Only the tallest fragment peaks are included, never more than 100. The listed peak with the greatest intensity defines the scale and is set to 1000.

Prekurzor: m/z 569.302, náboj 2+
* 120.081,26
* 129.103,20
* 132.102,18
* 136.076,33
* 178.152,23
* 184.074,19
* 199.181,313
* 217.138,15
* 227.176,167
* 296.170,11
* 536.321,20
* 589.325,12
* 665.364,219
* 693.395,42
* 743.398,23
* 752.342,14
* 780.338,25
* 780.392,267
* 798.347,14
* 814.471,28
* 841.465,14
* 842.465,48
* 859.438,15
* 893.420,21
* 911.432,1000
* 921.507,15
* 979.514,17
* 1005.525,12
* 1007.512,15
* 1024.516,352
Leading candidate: ILMDERTFL
Confidence: 99%
PTMs: none
Explained intensity: 86%
Cleavages seen: 7 of 8
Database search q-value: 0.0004
Protein match: Ubiquitin carboxyl-terminal hydrolase 34 (USP34, Q70CQ2)
Location: 3220-3228
Neutral mass: 1136.589 Da
What each peak is:
  120.081 immonium F
  132.102 y(1)
  199.181 a(2)
  227.176 b(2)
  536.321 y(4)
  665.364 y(5)
  780.392 y(6)
  859.438 b(7)
  893.420 y(7)-H2O
  911.432 y(7)
  1024.516 y(8)

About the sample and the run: The sample is from Homo sapiens. HLA class I complexes immunoprecipitated with W6/32 antibody, eluted with acetic acid, peptides separated on ProSwift RP-1S into two pooled fractions (even/odd), label-free, Orbitrap Fusion Lumos. Sample details: strain: HCT116; material: colon cancer cells. The peptides were not produced by a protease digestion step. The mass spectrometer was Orbitrap Fusion Lumos.